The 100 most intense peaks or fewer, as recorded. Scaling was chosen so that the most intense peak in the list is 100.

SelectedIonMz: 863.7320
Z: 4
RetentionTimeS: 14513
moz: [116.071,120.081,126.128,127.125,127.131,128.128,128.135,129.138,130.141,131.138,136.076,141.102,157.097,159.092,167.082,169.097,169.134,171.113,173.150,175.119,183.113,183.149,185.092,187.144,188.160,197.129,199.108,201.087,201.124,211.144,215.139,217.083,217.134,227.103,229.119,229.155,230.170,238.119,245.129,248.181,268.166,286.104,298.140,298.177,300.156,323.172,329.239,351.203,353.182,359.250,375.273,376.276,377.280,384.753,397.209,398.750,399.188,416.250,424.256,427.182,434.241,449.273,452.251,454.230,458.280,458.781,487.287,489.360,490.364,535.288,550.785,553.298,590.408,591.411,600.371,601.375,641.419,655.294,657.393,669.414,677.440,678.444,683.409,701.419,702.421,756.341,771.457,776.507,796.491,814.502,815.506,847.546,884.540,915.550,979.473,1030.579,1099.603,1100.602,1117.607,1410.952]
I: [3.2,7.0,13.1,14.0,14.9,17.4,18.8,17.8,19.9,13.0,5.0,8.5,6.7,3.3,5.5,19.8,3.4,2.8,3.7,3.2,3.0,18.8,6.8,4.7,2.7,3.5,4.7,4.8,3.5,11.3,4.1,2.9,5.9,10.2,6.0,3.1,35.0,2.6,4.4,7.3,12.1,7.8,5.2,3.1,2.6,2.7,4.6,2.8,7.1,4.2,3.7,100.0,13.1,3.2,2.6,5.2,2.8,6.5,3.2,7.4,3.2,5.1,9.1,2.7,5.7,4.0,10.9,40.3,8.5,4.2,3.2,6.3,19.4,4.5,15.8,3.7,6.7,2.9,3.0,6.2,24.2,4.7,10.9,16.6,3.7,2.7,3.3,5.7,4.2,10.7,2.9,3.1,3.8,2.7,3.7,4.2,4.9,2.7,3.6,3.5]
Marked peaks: 376.276 -> y1 +K[TMT6plex], 489.360 -> y2 +I, 590.408 -> y3 +T, 677.440 -> y4 +S, 776.507 -> y5 +V, 847.546 -> y6 +A, 416.250 -> b1 +[TMT6plex]-W, 487.287 -> b2 +A, 600.371 -> b3 +L, 701.419 -> b4 +T, 814.502 -> b5 +I, 915.550 -> b6 +T, 1030.579 -> b7 +D, 1117.607 -> b8 +S, 359.250 -> y1-NH3, 683.409 -> b4-H2O, 796.491 -> b5-H2O, 1099.603 -> b8-H2O, 141.102 -> internal-PA-CO, 157.097 -> internal-SP-CO, 167.082 -> internal-SP-H2O, 169.097 -> internal-PA, 171.113 -> internal-AV, 183.113 -> internal-VT-H2O, 183.149 -> internal-PL-CO, 185.092 -> internal-SP, 187.144 -> internal-LT-CO, 197.129 -> internal-LT-H2O, 199.108 -> internal-TP, 201.087 -> internal-EA, 201.124 -> internal-VT, 211.144 -> internal-PL, 215.139 -> internal-LT, 217.083 -> internal-TD, 227.103 -> internal-PE, 229.119 -> internal-EV, 268.166 -> internal-PAV, 298.140 -> internal-PEA, 298.177 -> internal-SPL, 300.156 -> internal-AEV, 353.182 -> internal-PSPA, 399.188 -> internal-TPEA, 427.182 -> internal-PEAE, 452.251 -> internal-PSPAV, 553.298 -> internal-PSPAVT, 655.294 -> internal-PEAEVE, 159.092 -> Imm-W, 230.170 -> tag ion, 126.128 -> tag reporter, 127.125 -> tag reporter, 127.131 -> tag reporter, 128.128 -> tag reporter, 128.135 -> tag reporter, 129.138 -> tag reporter, 130.141 -> tag reporter, 131.138 -> tag reporter, 377.280 -> y1 M+1, 490.364 -> y2 M+1, 591.411 -> y3 M+1, 601.375 -> b3 M+1, 678.444 -> y4 M+1, 702.421 -> b4 M+1, 815.506 -> b5 M+1, 1100.602 -> b8-H2O M+1
Best hit: [TMT6plex]-WALTITDSPLPSPAVTPEAEVEAAVSTIK[TMT6plex] - firm, 99%
Elemental formula: C151[13C]8H257N33[15N]2O49 | Precursor mass error: +2.5 ppm | Matched intensity: 82% | Protein match: Uncharacterized protein (EHUX00137_LOCUS24962, A0A7S3SQC7) | Location: 162-190 | Taxon: Emiliania huxleyi | Precursor neutral mass: 3450.899 Da | Residues the ladder does not order: P9-A23

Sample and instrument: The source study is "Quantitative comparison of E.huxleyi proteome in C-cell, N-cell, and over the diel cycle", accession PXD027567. Derived from Emiliania huxleyi. Proteins were digested with trypsin. Acquisition: HCD on Q Exactive HF.